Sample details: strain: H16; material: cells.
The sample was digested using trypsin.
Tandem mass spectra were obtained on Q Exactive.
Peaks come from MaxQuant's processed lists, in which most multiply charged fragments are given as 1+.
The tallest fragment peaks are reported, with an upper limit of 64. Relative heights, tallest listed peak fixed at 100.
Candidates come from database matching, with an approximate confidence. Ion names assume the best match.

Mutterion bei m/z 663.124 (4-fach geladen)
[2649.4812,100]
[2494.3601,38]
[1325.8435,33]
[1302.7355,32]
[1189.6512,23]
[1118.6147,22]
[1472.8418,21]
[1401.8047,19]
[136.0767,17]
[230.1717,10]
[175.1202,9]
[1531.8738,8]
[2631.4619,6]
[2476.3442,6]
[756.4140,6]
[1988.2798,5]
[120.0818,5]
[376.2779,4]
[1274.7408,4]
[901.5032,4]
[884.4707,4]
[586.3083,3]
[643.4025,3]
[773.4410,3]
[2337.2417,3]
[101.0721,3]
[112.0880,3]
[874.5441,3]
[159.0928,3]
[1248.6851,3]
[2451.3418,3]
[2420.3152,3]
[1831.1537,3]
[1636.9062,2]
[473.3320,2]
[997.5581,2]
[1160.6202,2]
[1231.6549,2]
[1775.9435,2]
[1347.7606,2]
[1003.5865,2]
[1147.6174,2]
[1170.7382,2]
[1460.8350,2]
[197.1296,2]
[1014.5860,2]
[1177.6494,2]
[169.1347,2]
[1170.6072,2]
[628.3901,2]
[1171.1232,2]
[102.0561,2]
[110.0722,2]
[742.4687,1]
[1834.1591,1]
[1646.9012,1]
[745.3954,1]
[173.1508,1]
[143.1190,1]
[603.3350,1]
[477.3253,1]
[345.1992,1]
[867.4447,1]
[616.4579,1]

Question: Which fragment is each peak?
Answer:
m/z 175.1202: y1 +R
m/z 603.3350: y5
m/z 773.4410: y7 +GL
m/z 901.5032: y8 +Q
m/z 1014.5860: y9 +L
m/z 1177.6494: y10 +Y
m/z 1248.6851: y11 +A
m/z 1347.7606: y12 +V
m/z 1460.8350: y13 +L
m/z 1531.8738: y14 +A
m/z 1646.9012: y15 +D
m/z 1775.9435: y16 +E
m/z 874.5441: b4
m/z 1003.5865: b5 +E
m/z 1118.6147: b6 +D
m/z 1189.6512: b7 +A
m/z 1302.7355: b8 +L
m/z 1401.8047: b9 +V
m/z 1472.8418: b10 +A
m/z 586.3083: y5-NH3
m/z 756.4140: y7-NH3
m/z 884.4707: y8-NH3
m/z 997.5581: y9-NH3
m/z 1160.6202: y10-NH3
m/z 1231.6549: y11-NH3
m/z 616.4579: a2
m/z 1274.7408: a8
m/z 2649.4812: precursor
m/z 101.0721: imm. Q
m/z 102.0561: imm. E
m/z 112.0880: imm. R-NH3
m/z 136.0767: imm. Y
m/z 230.1717: whole tag

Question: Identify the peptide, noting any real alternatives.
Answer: (+229.16)-GK(+229.16)TEEDALVAYLQGLGTNRR
Probability: 0.99